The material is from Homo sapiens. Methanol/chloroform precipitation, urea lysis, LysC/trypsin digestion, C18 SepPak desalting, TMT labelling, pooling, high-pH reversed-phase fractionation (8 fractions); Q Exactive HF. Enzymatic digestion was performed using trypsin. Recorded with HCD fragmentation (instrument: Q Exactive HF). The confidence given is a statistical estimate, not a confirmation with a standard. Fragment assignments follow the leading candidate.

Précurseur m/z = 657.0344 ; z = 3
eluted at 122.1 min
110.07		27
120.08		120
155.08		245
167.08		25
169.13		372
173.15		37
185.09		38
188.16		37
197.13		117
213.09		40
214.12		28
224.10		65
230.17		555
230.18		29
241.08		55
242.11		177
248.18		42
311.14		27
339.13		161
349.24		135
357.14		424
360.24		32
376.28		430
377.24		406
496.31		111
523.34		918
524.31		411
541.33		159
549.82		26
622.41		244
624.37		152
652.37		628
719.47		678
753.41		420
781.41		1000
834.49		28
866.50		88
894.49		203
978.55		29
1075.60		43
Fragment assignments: [(781.41, "b4"), (523.34, "y2"), (719.47, "y4"), (652.37, "b3"), (230.17, "cleaved tag"), (376.28, "y1"), (357.14, "int PGSD"), (753.41, "a4"), (524.31, "b2"), (377.24, "b1"), (169.13, "int PV-CO"), (155.08, "int PG"), (622.41, "y3"), (894.49, "b5"), (242.11, "int PGS"), (624.37, "a3"), (349.24, "a1"), (120.08, "F immonium"), (197.13, "int PV"), (496.31, "a2"), (866.50, "a5"), (224.10, "int PGS-H2O"), (1075.60, "y8"), (213.09, "int DP"), (185.09, "int DP-CO"), (360.24, "y4^2+"), (978.55, "y7"), (834.49, "y5")]
Best candidate: [TMT6plex]-FFQELPGSDPVFK[TMT6plex] 99%
PTMs: a TMT 6/10/11-plex tag on the N-terminus and a TMT 6/10/11-plex tag on K13; Molecular formula: C89[13C]8H143N17[15N]2O24; Share of listed intensity explained: 93%; Neutral mass: 1968.081 Da; Stretches of unproven order: G7-S8